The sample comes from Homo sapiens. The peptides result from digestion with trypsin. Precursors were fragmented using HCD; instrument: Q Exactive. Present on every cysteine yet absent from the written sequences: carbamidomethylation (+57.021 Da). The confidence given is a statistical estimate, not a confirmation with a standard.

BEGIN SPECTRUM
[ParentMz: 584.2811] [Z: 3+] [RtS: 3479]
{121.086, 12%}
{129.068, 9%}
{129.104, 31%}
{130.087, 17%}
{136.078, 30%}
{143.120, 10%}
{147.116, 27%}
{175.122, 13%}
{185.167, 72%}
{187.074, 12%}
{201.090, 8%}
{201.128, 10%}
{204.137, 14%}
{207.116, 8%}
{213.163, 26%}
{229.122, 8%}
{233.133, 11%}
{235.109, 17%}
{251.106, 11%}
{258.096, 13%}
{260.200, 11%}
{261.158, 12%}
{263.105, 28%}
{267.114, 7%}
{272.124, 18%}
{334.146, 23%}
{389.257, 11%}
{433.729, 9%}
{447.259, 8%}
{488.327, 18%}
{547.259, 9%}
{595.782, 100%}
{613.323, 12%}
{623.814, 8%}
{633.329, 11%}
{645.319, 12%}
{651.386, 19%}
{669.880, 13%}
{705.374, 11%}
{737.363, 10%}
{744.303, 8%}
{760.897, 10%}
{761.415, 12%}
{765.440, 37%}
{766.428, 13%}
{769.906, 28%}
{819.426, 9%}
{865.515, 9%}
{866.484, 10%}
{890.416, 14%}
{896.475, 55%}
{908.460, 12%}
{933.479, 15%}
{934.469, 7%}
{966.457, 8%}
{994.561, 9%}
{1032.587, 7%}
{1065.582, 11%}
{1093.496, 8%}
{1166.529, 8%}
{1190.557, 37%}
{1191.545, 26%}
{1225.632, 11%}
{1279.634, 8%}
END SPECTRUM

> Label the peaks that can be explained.
y1 147.116 | y2 204.137 | y3 261.158 | y5 447.259 | y6 633.329 | y8 933.479 | y9 1093.496 | y9++ 547.259 | y10 1190.557 | y10++ 595.782 | y11++ 645.319 | b2 129.068 | y1-H2O 129.104 | y1-NH3 130.087 | int(AFD) 334.146 | int(PCYHW) 744.303 | immonium Y 136.078

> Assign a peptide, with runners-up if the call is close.
GAFDAVPCYHWSVGGK
Certainty: very high

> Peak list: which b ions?
b2.

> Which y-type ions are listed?
y1, y2, y3, y5, y6, y8, y9, y10 and y11.

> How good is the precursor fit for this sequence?
The calculated m/z comes out at 584.2717, for an error of +16.1 ppm.

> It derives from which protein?
Monofunctional C1-tetrahydrofolate synthase, mitochondrial (MTHFD1L, Q6UB35), residues 821 to 836.